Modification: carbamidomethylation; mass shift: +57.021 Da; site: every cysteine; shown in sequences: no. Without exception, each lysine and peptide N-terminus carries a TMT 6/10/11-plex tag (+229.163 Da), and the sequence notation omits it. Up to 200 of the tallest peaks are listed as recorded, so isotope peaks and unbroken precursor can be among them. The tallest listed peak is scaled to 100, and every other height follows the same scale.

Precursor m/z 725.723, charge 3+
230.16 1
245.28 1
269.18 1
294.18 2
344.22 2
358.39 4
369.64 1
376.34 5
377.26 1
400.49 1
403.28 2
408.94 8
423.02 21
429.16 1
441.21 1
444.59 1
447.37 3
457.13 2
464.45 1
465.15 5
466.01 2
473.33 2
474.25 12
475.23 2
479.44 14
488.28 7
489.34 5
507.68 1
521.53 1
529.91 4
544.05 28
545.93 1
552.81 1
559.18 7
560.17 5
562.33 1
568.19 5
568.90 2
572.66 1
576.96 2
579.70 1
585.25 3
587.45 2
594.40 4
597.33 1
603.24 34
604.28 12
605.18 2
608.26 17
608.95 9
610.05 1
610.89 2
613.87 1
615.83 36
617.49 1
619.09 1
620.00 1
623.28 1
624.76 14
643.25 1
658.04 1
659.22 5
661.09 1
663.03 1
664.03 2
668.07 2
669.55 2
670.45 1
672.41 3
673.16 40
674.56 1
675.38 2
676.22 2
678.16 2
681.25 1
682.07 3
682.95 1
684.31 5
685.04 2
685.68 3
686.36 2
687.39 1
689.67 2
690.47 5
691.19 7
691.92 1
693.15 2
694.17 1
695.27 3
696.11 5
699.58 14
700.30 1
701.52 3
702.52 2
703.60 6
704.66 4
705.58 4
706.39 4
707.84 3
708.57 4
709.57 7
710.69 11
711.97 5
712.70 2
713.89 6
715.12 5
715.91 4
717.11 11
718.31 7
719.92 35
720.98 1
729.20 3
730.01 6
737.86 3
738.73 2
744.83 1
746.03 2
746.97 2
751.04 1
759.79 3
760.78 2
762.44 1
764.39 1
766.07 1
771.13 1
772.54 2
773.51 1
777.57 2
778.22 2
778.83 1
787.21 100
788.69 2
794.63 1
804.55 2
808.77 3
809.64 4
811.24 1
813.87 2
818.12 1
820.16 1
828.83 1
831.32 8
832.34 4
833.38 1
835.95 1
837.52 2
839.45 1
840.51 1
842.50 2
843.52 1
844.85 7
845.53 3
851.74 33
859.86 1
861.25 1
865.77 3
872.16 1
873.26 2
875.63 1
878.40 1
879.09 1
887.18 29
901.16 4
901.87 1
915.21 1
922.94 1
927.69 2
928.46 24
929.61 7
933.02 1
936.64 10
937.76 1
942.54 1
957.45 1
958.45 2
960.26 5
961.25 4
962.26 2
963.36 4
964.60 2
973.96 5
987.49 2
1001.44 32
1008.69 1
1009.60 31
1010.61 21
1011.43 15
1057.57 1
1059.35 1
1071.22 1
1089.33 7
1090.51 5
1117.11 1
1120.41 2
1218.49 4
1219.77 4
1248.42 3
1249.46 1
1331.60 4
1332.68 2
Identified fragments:
423.02: b3²⁺
474.25: y4
475.23: y4 iso1
479.44: b4²⁺
544.05: b5²⁺
603.24: y5
604.28: y5 iso1
608.26: b6²⁺
673.16: b7²⁺
719.92: p-H2O³⁺
787.21: b9²⁺
831.32: y7
832.34: y7 iso1
851.74: b10²⁺
887.18: b11²⁺
936.64: b12²⁺
1001.44: b13²⁺
1218.49: y10
1331.60: y11
1332.68: y11 iso1
Candidate sequences:
  KQELEEELDEAVER - almost certain, 99%
Chemical formula: C87[13C]8H157N21[15N]2O34; Calculated monoisotopic mass: 2174.1472 Da; Share of listed intensity explained: 42%; Protein's organism: Mus musculus

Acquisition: Organism: Mus musculus. Digestion protease: trypsin. Fragmentation = CID. Fragment masses are of low resolution, good to about 0.5 m/z.